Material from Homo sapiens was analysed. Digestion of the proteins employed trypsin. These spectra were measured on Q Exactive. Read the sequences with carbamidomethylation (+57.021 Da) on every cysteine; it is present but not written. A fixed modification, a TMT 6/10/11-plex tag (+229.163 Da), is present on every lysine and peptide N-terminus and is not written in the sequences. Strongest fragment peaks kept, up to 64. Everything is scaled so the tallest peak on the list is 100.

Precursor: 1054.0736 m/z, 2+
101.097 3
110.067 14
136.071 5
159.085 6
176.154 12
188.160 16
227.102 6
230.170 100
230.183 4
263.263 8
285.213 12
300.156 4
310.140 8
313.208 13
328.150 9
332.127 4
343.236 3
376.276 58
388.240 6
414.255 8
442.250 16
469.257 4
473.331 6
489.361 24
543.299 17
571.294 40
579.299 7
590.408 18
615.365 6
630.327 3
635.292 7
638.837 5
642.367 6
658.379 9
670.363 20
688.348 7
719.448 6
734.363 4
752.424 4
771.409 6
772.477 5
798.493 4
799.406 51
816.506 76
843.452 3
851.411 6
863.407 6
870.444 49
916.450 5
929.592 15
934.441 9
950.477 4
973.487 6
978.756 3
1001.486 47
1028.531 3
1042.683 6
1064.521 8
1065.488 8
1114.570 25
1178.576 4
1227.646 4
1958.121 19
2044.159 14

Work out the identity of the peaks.
y1 at 376.276 | y2 at 489.361 | y3 at 590.408 | y4 at 719.448 | y5 at 816.506 | y6 at 929.592 | y7 at 1042.683 | b3 at 635.292 | b4 at 734.363 | b5 at 863.407 | b6 at 934.441 | b7 at 1065.488 | b8 at 1178.576 | y5-H2O at 798.493 | b2-CH4SO at 442.250 | b3-CH4SO at 571.294 | b4-CH4SO at 670.363 | b5-CH4SO at 799.406 | b6-CH4SO at 870.444 | b7-CH4SO at 1001.486 | b8-CH4SO at 1114.570 | b9-CH4SO at 1227.646 | internal VEA at 300.156 | internal PET-H2O at 310.140 | internal PET at 328.150 | internal EAM at 332.127 | tag ion at 230.170

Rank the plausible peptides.
1. M[+15.9949]EEVEAMLLPETLK (prob. 0.99)